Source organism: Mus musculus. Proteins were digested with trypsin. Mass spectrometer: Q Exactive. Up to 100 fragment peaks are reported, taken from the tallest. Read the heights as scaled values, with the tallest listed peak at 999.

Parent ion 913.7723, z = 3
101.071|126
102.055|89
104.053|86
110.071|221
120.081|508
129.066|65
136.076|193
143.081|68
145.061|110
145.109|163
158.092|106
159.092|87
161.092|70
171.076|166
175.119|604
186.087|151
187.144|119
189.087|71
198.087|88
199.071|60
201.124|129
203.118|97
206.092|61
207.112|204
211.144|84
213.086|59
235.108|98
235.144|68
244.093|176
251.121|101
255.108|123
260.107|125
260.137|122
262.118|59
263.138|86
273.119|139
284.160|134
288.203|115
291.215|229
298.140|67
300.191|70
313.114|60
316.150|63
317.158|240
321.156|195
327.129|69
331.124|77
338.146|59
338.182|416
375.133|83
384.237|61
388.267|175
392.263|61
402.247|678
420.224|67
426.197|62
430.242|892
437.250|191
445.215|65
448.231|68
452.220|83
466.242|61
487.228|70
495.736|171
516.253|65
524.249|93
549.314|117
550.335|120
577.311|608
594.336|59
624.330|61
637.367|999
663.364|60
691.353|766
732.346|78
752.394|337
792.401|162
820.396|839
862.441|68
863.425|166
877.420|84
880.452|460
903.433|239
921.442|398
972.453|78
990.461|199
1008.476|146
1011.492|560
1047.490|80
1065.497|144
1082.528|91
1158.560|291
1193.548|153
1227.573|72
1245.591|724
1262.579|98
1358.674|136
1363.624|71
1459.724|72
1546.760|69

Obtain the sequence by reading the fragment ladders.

With a charge of 3+, the precursor at m/z 913.7723 amounts to 2738.295 Da as a neutral molecule.

y series (read from the C-terminus; start 19.018, water plus a proton):
y1 175.119: +156.101 = R
y2 338.182: +163.063 = Y
y3 437.250: +99.068 = V
y4 550.335: +113.085 = L/I
y5 637.367: +87.032 = S
y6 752.394: +115.027 = D
y7 880.452: +128.058 = Q
y8 1011.492: +131.040 = M
y9 1158.560: +147.068 = F
y10 1245.591: +87.031 = S
y11 1358.674: +113.083 = L/I
y12 1459.724: +101.050 = T
y13 1546.760: +87.036 = S
Last y ion to whole peptide (MH+): 1192.54 = a gap, left open

b series (read from the N-terminus; start 1.007, a proton):
b1 260.137: +259.130 = tentatively D, after taking off the terminal +144.10
b2 317.158: +57.021 = G
b3 430.242: +113.084 = L/I
b4 577.311: +147.069 = F
b5 691.353: +114.042 = N
b6 820.396: +129.043 = E
b7 921.442: +101.046 = T
b8 1008.476: +87.034 = S
b9 1065.497: +57.021 = G
b10 1193.548: +128.051 = Q

These steps get as far as <259.130>GLFNETSGQSTLSFMQDSLVYR, leaving the gaps open. I and L are not distinguished.

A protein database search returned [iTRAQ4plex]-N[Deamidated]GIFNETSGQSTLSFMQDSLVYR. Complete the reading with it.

Gap 259.130 -> [iTRAQ4plex]-N[Deamidated] (259.129)
The peptide's calculated mass is 2738.298 Da.

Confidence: 99%
Interpreted peaks: immonium Q 101.071; immonium E 102.055; immonium M 104.053; immonium F 120.081; immonium Y 136.076; int. SG 145.061; cleaved tag 145.109; y(1)-NH3 158.092; int. TS-CO 161.092; int. TS-H2O 171.076; y(1) 175.119; int. GQ 186.087; int. TS 189.087; int. LS 201.124; int. SF-CO 207.112; int. SF 235.108; int. VY-CO 235.144; int. NE 244.093; int. SGQ-H2O 255.108; int. MQ 260.107; b(1) 260.137; int. FN 262.118; int. VY 263.138; int. SGQ 273.119; int. DSL-H2O 298.140; int. SLV 300.191; int. QDS-H2O 313.114; int. DSL 316.150; b(2) 317.158; y(2)-NH3 321.156; int. QDS 331.124; y(2) 338.182; int. MQD 375.133; a(3) 402.247; y(3)-NH3 420.224; b(3) 430.242; y(3) 437.250; a(4) 549.314; y(4) 550.335; b(4) 577.311; y(5) 637.367; b(5) 691.353; y(6) 752.394; a(6) 792.401; b(6) 820.396; y(7)-H2O 862.441; y(7)-NH3 863.425; y(7) 880.452; b(7)-H2O 903.433; b(7) 921.442; b(8)-H2O 990.461; b(8) 1008.476; y(8) 1011.492; b(9)-H2O 1047.490; b(9) 1065.497; y(9) 1158.560; b(10) 1193.548; y(10)-H2O 1227.573; y(10) 1245.591; b(11)-H2O 1262.579; y(11) 1358.674; b(12)-H2O 1363.624; y(12) 1459.724; y(13) 1546.760